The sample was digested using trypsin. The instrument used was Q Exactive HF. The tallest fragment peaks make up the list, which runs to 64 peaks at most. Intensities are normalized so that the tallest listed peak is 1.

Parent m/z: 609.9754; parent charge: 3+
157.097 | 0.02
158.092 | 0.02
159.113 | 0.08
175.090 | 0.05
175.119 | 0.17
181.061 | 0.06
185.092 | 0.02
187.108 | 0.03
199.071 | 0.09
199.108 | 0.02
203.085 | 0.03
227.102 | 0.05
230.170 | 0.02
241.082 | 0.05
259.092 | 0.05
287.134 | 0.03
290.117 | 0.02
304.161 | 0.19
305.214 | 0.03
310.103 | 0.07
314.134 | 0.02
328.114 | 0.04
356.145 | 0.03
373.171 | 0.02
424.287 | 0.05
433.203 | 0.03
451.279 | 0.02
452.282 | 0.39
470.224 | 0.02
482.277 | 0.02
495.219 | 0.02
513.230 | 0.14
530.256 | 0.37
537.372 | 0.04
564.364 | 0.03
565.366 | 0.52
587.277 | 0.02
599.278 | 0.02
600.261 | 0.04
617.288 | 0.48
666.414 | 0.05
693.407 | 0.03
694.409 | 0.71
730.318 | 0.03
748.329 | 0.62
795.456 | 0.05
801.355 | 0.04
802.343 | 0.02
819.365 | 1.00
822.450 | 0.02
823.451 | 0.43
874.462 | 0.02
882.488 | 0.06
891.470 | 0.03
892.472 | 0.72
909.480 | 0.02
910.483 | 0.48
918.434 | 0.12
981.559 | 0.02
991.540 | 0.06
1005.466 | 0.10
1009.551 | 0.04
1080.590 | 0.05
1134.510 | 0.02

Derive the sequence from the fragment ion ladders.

Precursor m/z = 609.9754, charge = 3+, neutral mass = 1826.904 Da.

y series, read from the C-terminus, beginning at water plus a proton (19.018):
y1 175.119: +156.101 = R
y2 304.161: +129.042 = E
y3 433.203: +129.042 = E
y4 530.256: +97.053 = P
y5 617.288: +87.032 = S
y6 748.329: +131.041 = M
y7 819.365: +71.036 = A
y8 918.434: +99.069 = V
y9 1005.466: +87.032 = S
y10 1134.510: +129.044 = E
The gap from the last y ion to the whole peptide (MH+) is 693.40, which corresponds to a stretch that the mass alone does not identify

Reading from the N-terminal end, the b series starts at a proton (1.007):
b1 452.282: +451.275 = F with the terminal +304.21
b2 565.366: +113.084 = L/I
b3 694.409: +129.043 = E
b4 823.451: +129.042 = E
b5 910.483: +87.032 = S
b6 1009.551: +99.068 = V
b7 1080.590: +71.039 = A

The spectrum matches (tmtpro)-FLEESVAMSPEER, whose calculated mass is 1826.905 Da. The masses do not tell L from I, so that choice is not read from the ladders.

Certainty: very high, 99%
Labelled peaks: 157.097 = internal-SP-28 | 158.092 = y1-17 | 159.113 = internal-SV-28 | 175.090 = internal-AM-28 | 175.119 = y1 | 185.092 = internal-SP | 187.108 = internal-SV | 199.108 = internal-PE-28 | 203.085 = internal-AM | 227.102 = internal-PE | 241.082 = internal-EE-18 | 259.092 = internal-EE | 287.134 = y2-17 | 290.117 = internal-AMS | 304.161 = y2 | 305.214 = tag ion | 314.134 = internal-SPE | 356.145 = internal-PEE | 424.287 = a1 | 433.203 = y3 | 452.282 = b1 | 513.230 = y4-17 | 530.256 = y4 | 537.372 = a2 | 565.366 = b2 | 599.278 = y5-18 | 600.261 = y5-17 | 617.288 = y5 | 666.414 = a3 | 694.409 = b3 | 730.318 = y6-18 | 748.329 = y6 | 795.456 = a4 | 801.355 = y7-18 | 802.343 = y7-17 | 819.365 = y7 | 823.451 = b4 | 882.488 = a5 | 892.472 = b5-18 | 910.483 = b5 | 918.434 = y8 | 981.559 = a6 | 991.540 = b6-18 | 1005.466 = y9 | 1009.551 = b6 | 1080.590 = b7 | 1134.510 = y10